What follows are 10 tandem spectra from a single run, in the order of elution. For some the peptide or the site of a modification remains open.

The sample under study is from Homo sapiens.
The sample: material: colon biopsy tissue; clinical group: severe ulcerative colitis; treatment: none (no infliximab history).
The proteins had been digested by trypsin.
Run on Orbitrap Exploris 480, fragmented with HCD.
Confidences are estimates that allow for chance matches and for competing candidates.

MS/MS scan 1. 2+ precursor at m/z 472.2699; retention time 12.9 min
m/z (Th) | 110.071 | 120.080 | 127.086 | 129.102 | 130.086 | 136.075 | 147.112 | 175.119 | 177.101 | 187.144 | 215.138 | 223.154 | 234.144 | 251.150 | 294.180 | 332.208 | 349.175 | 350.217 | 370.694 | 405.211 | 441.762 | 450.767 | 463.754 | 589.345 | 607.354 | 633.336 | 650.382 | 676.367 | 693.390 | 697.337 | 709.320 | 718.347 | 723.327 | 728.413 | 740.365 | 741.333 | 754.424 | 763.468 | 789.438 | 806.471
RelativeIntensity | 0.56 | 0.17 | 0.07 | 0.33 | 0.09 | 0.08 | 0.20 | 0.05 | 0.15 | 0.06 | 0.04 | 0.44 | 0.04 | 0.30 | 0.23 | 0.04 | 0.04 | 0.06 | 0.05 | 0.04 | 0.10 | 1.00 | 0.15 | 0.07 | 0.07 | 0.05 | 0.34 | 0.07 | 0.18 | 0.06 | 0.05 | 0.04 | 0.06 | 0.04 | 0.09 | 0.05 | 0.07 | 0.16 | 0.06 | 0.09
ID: HIVK[Carbamyl]EFK - 90%
Chemical formula: C44H70N12O11; Precursor error: -3.7 ppm
Identified fragments: 110.071 (immonium H); 120.080 (immonium F); 129.102 (y1-H2O); 130.086 (y1-NH3); 147.112 (y1); 223.154 (a2); 251.150 (b2); 294.180 (y2); 332.208 (b3-H2O); 350.217 (b3); 405.211 (y3-H2O); 463.754 (precursor-NH3++); 633.336 (b5-NH3); 676.367 (y5-NH3); 693.390 (y5); 806.471 (y6)

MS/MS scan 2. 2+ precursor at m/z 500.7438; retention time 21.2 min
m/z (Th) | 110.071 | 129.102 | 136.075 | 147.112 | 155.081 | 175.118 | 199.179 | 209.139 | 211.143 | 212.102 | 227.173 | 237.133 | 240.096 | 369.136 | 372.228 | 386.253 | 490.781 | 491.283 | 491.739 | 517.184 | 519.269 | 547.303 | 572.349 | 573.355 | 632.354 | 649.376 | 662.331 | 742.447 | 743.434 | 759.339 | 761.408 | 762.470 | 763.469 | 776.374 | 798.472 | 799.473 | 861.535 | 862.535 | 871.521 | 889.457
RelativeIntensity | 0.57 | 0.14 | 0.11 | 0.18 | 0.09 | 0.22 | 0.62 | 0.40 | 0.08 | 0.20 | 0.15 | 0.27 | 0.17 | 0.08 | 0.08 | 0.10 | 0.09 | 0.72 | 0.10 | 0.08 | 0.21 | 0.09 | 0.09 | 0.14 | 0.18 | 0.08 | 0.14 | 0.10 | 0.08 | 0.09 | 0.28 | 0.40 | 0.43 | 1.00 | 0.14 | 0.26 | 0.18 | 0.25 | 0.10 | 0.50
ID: QEE[Dehydrated]LC[Carbamidomethyl]LAR - 50%; alternatively QE[Dehydrated]ELC[Carbamidomethyl]LAR - 40%
Identified fragments for the leading candidate: 175.118 (y1); 240.096 (b2-H2O); 369.136 (b3); 491.739 (precursor-H2O++); 519.269 (y4); 632.354 (y5)

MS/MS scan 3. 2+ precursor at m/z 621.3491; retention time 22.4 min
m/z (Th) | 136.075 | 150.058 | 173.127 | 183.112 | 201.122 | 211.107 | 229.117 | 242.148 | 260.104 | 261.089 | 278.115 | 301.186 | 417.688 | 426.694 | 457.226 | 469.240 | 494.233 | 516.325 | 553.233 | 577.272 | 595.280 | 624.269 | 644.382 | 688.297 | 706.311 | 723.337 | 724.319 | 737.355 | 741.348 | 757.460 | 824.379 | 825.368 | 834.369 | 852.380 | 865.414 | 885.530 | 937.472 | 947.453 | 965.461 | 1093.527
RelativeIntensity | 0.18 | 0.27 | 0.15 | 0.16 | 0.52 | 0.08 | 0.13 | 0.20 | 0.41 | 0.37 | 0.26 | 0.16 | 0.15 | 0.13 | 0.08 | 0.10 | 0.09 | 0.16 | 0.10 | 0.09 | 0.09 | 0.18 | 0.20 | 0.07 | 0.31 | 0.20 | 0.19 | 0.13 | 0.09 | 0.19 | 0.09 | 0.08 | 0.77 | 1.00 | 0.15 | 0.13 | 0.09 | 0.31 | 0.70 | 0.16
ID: EVQQLQGK[Carbamyl]IR - 90%
Chemical formula: C52H92N18O17; Precursor error: -4.1 ppm
Identified fragments: 201.122 (a2); 211.107 (b2-H2O); 229.117 (b2); 469.240 (b8-NH3++); 516.325 (y4); 644.382 (y5); 757.460 (y6); 885.530 (y7); 937.472 (b8-NH3)

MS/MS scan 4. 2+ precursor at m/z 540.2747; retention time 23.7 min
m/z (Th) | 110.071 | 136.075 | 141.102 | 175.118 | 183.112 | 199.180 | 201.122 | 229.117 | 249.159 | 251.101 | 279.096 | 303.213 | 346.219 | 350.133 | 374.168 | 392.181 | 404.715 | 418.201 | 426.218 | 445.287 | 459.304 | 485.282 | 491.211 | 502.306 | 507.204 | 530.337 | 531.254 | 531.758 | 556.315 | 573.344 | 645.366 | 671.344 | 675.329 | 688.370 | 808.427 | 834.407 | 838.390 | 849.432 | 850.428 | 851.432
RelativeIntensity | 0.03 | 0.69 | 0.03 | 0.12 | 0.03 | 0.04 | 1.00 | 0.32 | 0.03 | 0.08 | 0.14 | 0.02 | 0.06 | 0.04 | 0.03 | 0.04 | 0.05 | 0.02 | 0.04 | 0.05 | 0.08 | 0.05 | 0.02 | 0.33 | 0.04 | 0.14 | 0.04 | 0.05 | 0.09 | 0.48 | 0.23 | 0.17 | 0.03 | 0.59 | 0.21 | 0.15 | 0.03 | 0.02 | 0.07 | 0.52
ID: DLYDAGVK[Carbamyl]R - 90%
Chemical formula: C46H74N14O16; Precursor error: -5.4 ppm
Identified fragments: 136.075 (immonium Y); 175.118 (y1); 201.122 (a2); 229.117 (b2); 251.101 (internal YD-CO); 279.096 (internal YD); 346.219 (y2); 350.133 (internal YDA); 374.168 (b3-H2O); 392.181 (b3); 426.218 (y7++); 445.287 (y3); 485.282 (y4-NH3); 502.306 (y4); 507.204 (b4); 531.758 (precursor-NH3++); 556.315 (y5-NH3); 573.344 (y5); 671.344 (y6-NH3); 688.370 (y6); 834.407 (y7-NH3); 851.432 (y7)

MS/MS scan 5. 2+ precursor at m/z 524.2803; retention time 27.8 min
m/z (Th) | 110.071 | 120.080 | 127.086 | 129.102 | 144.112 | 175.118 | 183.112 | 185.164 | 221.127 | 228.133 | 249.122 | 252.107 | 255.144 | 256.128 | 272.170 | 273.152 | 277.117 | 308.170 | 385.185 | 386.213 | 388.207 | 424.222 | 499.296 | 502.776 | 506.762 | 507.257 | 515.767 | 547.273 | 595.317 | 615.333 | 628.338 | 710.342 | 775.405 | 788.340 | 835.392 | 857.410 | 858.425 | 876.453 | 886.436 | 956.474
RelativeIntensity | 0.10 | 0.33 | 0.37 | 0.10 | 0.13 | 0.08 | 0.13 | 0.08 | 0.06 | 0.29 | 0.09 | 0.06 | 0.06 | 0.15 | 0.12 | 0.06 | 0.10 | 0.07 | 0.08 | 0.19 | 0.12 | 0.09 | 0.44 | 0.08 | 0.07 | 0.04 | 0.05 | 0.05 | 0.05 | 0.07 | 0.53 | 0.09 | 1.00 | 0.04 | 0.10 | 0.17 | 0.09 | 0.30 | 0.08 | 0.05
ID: K[Carbamyl]TFEINPR - 85%; alternatively [Carbamyl]-KTFEINPR - 5%
Chemical formula: C46H74N14O14; Precursor error: -4.6 ppm
Identified fragments for the leading candidate: 120.080 (immonium F); 144.112 (a1); 175.118 (y1); 221.127 (internal TF-CO); 228.133 (internal IN); 249.122 (internal TF); 255.144 (b2-H2O); 256.128 (b2-NH3); 272.170 (y2); 273.152 (b2); 277.117 (internal FE); 386.213 (y3); 388.207 (y6++); 499.296 (y4); 515.767 (precursor-NH3++); 628.338 (y5); 775.405 (y6); 876.453 (y7)

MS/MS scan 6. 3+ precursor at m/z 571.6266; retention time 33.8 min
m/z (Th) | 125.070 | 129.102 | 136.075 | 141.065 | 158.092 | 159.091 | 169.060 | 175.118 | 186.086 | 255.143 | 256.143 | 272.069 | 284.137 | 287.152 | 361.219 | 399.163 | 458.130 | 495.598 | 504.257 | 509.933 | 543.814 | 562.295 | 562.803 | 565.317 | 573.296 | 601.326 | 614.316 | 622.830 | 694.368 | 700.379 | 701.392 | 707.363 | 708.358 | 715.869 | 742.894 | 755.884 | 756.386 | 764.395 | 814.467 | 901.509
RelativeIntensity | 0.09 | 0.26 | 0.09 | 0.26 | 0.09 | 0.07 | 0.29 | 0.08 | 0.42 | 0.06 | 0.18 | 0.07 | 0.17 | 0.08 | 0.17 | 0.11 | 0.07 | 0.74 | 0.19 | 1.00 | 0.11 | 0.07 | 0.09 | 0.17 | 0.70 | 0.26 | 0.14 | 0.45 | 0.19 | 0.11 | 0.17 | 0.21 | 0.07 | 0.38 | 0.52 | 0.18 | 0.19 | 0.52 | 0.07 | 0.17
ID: ANPWDGK[Carbamyl]SLKPDSVR - 85%; alternatively other - 15%
Chemical formula: C74H117N23O24; Precursor error: -3.6 ppm
Identified fragments: 158.092 (a2); 159.091 (immonium W); 169.060 (b2-NH3); 175.118 (y1); 186.086 (b2); 255.143 (a3); 256.143 (internal PW-CO); 284.137 (internal PW); 287.152 (y5++); 361.219 (y3); 399.163 (internal PWD); 509.933 (y13+++); 565.317 (y10++); 573.296 (y5); 614.316 (y11-NH3++); 622.830 (y11++); 701.392 (y6); 707.363 (y12-NH3++); 715.869 (y12++); 755.884 (y13-NH3++); 756.386 (y13-NH3++ 13C); 764.395 (y13++); 814.467 (y7); 901.509 (y8)

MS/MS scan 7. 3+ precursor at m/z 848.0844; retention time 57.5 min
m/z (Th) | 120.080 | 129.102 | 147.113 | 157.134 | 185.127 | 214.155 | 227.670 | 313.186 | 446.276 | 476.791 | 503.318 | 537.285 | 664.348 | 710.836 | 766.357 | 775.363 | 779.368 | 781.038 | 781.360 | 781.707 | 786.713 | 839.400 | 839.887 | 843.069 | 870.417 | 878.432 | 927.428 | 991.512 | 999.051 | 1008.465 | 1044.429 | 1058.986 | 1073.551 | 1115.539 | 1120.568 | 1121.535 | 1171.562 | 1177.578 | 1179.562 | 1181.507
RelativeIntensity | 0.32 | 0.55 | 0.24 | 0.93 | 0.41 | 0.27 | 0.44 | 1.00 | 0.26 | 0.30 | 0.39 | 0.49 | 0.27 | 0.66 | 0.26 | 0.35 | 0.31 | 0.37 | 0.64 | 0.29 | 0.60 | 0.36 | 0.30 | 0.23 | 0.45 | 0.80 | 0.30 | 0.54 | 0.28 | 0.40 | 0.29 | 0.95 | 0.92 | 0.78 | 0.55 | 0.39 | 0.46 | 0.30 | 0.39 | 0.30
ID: AIQLTYNPDESSKPNMIDAATLK, carrying a sodium ion in place of a proton (+21.982 Da) at an undetermined site - 40%; alternatively other - 60%
Identified fragments: 129.102 (y1-H2O); 147.113 (y1); 157.134 (a2); 185.127 (b2); 313.186 (b3); 503.318 (y5); 537.285 (y10++); 775.363 (b14-NH3++); 786.713 (y21+++); 1008.465 (y18++); 1058.986 (y19++); 1073.551 (y10); 1115.539 (y20++); 1179.562 (y21++)

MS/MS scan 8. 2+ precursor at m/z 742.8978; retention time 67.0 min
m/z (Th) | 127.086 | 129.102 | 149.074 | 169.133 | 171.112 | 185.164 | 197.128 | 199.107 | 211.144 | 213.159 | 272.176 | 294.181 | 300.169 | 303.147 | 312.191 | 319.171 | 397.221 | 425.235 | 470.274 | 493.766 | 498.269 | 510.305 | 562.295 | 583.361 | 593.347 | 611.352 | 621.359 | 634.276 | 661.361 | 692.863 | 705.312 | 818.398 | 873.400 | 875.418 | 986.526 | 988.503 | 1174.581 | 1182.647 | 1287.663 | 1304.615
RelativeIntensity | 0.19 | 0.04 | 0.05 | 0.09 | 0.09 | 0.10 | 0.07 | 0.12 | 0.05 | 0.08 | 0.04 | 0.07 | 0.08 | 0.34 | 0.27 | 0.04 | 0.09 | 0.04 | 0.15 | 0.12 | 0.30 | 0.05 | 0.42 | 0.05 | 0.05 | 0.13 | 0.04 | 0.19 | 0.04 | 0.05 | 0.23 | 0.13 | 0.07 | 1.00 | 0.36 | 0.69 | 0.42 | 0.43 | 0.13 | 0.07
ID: MK[Carbamyl]PVPDLVPGNFK - 40%; alternatively other - 60%
Identified fragments: 129.102 (y1-H2O); 294.181 (y2); 303.147 (b2); 425.235 (internal VPDL); 493.766 (y9++); 562.295 (y5); 621.359 (internal PVPDLV); 661.361 (y6); 986.526 (y9); 1174.581 (b11-NH3); 1182.647 (y11)

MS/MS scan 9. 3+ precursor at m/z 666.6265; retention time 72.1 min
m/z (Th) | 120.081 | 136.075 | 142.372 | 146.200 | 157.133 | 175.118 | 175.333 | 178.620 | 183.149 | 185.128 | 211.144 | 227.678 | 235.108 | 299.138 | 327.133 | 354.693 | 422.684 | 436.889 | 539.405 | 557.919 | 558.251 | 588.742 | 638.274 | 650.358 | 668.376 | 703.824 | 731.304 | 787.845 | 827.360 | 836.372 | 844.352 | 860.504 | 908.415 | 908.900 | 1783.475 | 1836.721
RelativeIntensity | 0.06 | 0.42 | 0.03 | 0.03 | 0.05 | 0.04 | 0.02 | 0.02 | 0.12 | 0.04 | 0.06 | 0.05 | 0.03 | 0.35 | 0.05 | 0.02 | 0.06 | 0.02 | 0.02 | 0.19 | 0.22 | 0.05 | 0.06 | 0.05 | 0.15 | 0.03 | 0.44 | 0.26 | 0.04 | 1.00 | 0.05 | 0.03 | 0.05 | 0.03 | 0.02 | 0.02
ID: unidentified

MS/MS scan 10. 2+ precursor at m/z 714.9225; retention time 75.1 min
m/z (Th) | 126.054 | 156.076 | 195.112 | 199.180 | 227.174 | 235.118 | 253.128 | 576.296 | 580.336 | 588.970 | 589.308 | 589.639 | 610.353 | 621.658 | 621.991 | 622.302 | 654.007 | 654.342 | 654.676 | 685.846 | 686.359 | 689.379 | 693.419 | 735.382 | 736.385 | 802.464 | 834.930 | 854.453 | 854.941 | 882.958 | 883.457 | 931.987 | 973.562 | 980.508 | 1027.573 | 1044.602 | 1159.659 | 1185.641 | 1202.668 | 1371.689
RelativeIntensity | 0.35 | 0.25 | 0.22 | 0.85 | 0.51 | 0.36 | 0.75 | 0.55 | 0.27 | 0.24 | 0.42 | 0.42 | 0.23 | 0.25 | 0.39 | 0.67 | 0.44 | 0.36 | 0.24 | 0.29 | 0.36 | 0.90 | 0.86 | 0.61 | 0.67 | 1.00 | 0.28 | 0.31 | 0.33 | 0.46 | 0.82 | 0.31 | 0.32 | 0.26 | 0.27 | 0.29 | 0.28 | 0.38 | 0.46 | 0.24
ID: LLSAAK[Carbamyl]ILADATAK - 40%; alternatively other - 60%
Identified fragments: 199.180 (a2); 227.174 (b2); 576.296 (y6); 610.353 (b6-NH3); 689.379 (y7); 802.464 (y8); 973.562 (y9); 1027.573 (y10-NH3); 1044.602 (y10); 1185.641 (y12-NH3); 1202.668 (y12)